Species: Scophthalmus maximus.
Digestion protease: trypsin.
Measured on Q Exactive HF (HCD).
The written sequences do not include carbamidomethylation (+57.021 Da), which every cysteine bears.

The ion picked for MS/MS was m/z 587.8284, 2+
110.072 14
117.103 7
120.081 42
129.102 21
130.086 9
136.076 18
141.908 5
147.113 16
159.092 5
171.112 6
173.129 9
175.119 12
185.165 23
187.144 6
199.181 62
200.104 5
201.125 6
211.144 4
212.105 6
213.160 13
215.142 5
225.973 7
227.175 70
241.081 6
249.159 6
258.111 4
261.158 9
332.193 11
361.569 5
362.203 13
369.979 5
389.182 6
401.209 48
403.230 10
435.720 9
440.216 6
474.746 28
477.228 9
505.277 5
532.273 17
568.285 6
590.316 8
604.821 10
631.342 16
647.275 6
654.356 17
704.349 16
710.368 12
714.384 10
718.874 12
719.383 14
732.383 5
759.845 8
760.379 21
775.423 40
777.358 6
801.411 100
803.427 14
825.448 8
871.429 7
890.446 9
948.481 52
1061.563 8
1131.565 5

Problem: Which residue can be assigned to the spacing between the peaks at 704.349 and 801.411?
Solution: Observed 97.062, residue mass 97.053, matched to proline (P).

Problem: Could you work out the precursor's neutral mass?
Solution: The expression (m/z − 1.00728) × 2 evaluates to 1173.642 Da.

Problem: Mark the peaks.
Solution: 147.113 = y1, 362.203 = y4, 477.228 = y5, 590.316 = y6, 704.349 = y7, 801.411 = y8, 401.209 = y8(2+), 948.481 = y9, 474.746 = y9(2+), 1061.563 = y10, 227.175 = b2, 129.102 = y1-H2O, 130.086 = y1-NH3, 199.181 = a2, 212.105 = PN internal, 261.158 = LF internal, 440.216 = PNID internal, 120.081 = immonium F

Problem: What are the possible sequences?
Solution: ILFPNIDAGSK
Chance of being right: 99%
Runners-up: none

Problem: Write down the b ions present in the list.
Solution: b2.

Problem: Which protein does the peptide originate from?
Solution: Bifunctional UDP-N-acetylglucosamine 2-epimerase/N-acetylmannosamine kinase (SMAX5B_007359, A0A2U9BPI2), residues 298 to 308; it is shared, with other genes numbering 2.

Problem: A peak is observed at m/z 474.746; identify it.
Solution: m/z 474.746 corresponds to y9(2+), i.e. the last 9 residues (FPNIDAGSK), charge 2+.

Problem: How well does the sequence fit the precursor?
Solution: Computed m/z 587.8270, giving +2.4 ppm error.